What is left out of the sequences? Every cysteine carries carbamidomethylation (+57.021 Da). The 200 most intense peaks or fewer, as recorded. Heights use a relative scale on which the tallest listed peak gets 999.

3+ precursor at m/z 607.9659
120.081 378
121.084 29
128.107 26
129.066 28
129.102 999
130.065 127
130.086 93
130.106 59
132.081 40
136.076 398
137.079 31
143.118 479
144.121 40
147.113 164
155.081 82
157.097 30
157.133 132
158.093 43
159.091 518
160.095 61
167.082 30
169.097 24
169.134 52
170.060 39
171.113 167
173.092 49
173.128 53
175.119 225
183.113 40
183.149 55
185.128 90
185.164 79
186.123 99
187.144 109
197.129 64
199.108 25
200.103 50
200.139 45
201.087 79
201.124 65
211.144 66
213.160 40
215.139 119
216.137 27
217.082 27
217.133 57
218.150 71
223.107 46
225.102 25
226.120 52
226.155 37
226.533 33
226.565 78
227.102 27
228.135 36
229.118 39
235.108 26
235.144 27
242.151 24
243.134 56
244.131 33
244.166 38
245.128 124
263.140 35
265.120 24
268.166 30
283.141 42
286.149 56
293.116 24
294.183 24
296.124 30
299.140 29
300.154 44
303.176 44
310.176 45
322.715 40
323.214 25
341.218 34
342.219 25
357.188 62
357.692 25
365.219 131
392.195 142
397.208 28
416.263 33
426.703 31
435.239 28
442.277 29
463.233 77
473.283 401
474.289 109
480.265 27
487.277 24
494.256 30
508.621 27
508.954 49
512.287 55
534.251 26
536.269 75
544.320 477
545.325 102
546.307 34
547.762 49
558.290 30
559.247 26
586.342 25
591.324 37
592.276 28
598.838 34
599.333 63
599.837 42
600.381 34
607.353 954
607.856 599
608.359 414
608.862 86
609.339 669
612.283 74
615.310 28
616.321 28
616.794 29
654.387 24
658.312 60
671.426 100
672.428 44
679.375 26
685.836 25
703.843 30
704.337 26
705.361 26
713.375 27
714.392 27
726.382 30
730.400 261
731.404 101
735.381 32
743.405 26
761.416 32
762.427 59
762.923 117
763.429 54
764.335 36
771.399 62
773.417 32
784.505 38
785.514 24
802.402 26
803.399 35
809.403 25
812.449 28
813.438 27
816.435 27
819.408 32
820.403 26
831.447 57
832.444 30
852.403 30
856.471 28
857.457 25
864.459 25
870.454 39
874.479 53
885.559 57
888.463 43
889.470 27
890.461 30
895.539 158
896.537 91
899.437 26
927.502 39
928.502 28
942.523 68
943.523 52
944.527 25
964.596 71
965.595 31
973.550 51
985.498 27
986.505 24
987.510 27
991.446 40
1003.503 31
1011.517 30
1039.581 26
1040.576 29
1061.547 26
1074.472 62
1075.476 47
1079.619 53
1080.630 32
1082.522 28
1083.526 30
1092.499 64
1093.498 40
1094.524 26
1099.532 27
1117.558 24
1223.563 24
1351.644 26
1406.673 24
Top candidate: GLGDKSFNDGTWAGIQR
How sure: 0.99
Modifications: none | Molecular formula: C79H120N24O26 | Theoretical neutral mass: 1820.8806 Da | Intensity explained: 29% | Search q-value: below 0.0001 | Taxon: Fervidobacterium pennivorans
Fragment assignments: immonium W at 159.091; a2 at 143.118; y5 at 544.320; y4 at 473.283; immonium F at 120.081; y6 at 730.400; y1 at 175.119; b2 at 171.113; y4 isotope at 474.289; y5 isotope at 545.325; y6 isotope at 731.404; b11 at 1092.499; y6-17^2 at 357.188; b11-18 at 1074.472; immonium W isotope at 160.095; y7 at 831.447; y2-17 at 286.149; b11-18 isotope at 1075.476; a3 at 200.139; y2 at 303.176; y8 at 888.463; y1-17 at 158.093; b10 at 991.446; b11 isotope at 1093.498; a2 isotope at 144.121; y8-18 at 870.454; b3 at 228.135; y3 at 416.263; b8 at 819.408; y9 at 1003.503; b6 at 558.290; y7 isotope at 832.444; immonium F isotope at 121.084; y9-18 2nd isotope at 987.510; y10-18 at 1099.532; y6-17 at 713.375; y8 isotope at 889.470; y7-18 at 813.438; y9-18 at 985.498; y12 at 1351.644; b7 at 705.361; y6-17^2 isotope at 357.692; y9-18 isotope at 986.505; AGI internal at 242.151

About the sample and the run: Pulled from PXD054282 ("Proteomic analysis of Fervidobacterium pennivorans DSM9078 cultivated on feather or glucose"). Sampled organism(s): Fervidobacterium pennivorans DSM 9078. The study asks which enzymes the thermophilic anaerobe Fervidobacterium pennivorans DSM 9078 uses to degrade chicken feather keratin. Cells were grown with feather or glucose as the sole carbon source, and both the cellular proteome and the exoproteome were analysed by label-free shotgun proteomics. Experimental condition: strain: DSM 9078; genome: CP003260. Proteins were subjected to digestion with trypsin. MS used: Orbitrap Exploris 480.